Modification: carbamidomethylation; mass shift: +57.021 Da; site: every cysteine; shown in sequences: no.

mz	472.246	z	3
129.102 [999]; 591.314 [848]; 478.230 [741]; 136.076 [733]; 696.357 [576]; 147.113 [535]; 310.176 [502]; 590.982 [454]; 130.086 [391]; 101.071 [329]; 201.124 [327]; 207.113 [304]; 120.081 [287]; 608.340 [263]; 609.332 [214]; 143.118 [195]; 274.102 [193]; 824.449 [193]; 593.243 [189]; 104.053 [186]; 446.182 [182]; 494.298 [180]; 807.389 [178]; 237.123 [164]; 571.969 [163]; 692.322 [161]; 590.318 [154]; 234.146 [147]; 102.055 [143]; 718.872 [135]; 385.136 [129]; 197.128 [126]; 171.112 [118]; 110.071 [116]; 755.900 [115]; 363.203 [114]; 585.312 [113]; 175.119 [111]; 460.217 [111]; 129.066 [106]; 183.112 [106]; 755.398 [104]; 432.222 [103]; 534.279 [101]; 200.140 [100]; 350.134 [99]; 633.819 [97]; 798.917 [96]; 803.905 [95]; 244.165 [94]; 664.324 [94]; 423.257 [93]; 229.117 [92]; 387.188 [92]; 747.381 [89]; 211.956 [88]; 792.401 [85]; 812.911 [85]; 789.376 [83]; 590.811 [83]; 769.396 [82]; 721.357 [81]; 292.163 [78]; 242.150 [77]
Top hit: KAYDLQSDAIYK (99%)
Formula: C64H99N15O21 | Calculated mass: 1413.7140 Da | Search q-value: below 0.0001 | Order taken from the database: K1-A2, S7-D8
Matched peaks:
imm Q	101.07
y1-H2O	129.10
y1-NH3	130.09
imm Y	136.08
y1	147.11
b2-NH3	183.11
b2	200.14
internal-DL-CO	201.12
internal-DL	229.12
internal-LQ	242.15
internal-SDA	274.10
y2-H2O	292.16
y2	310.18
internal-AYD	350.13
b3	363.20
internal-SDAI	387.19
y3	423.26
b4-H2O	460.22
b4	478.23
y4	494.30
b5	591.31
y6	696.36
b7-NH3	789.38
y7-NH3	807.39

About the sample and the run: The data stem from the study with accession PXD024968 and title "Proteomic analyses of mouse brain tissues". The sample analysed here came from Mus musculus. Digest: trypsin. Setup: Q Exactive HF, HCD.